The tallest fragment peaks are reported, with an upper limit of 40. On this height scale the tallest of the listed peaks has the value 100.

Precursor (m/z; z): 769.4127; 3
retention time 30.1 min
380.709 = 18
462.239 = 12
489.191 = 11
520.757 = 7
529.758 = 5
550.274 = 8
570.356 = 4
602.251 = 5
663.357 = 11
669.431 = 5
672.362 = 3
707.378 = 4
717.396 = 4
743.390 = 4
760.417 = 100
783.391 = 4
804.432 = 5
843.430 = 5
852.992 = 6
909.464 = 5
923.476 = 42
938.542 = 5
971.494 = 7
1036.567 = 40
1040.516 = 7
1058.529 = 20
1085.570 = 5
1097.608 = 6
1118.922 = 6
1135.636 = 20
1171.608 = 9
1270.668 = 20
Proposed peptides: {"[+42.0106]-MEEGLKIQSLVIYPIKSC[+57.0215]R": 0.99}
Mods: acetylation on the N-terminus and carbamidomethylation on C18; Chemical formula: C102H172N26O30S2; Monoisotopic mass: 2305.2174 Da; Precursor error: -0.5 ppm; Explained intensity: 84%; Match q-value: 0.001; Measured neutral mass: 2305.216 Da
Assignments:
380.709 = 18 <y6^2+>
462.239 = 12 <y7^2+>
489.191 = 11 <unassigned>
520.757 = 7 <b9-H2O^2+>
529.758 = 5 <b9^2+>
550.274 = 8 <y4>
570.356 = 4 <unassigned>
602.251 = 5 <b5>
663.357 = 11 <y5>
669.431 = 5 <unassigned>
672.362 = 3 <unassigned>
707.378 = 4 <unassigned>
717.396 = 4 <unassigned>
743.390 = 4 <y6-NH3>
760.417 = 100 <y6>
783.391 = 4 <unassigned>
804.432 = 5 <unassigned>
843.430 = 5 <b7>
852.992 = 6 <y14^2+>
909.464 = 5 <unassigned>
923.476 = 42 <y7>
938.542 = 5 <unassigned>
971.494 = 7 <b8>
1036.567 = 40 <y8>
1040.516 = 7 <b9-H2O>
1058.529 = 20 <b9>
1085.570 = 5 <unassigned>
1097.608 = 6 <unassigned>
1118.922 = 6 <unassigned>
1135.636 = 20 <y9>
1171.608 = 9 <b10>
1270.668 = 20 <b11>

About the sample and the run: Organism of origin: Arabidopsis thaliana. Sample conditions: material: rosette leaf, StrepTactin affinity eluate. Digestion was done with trypsin. Which instrument? Q Exactive.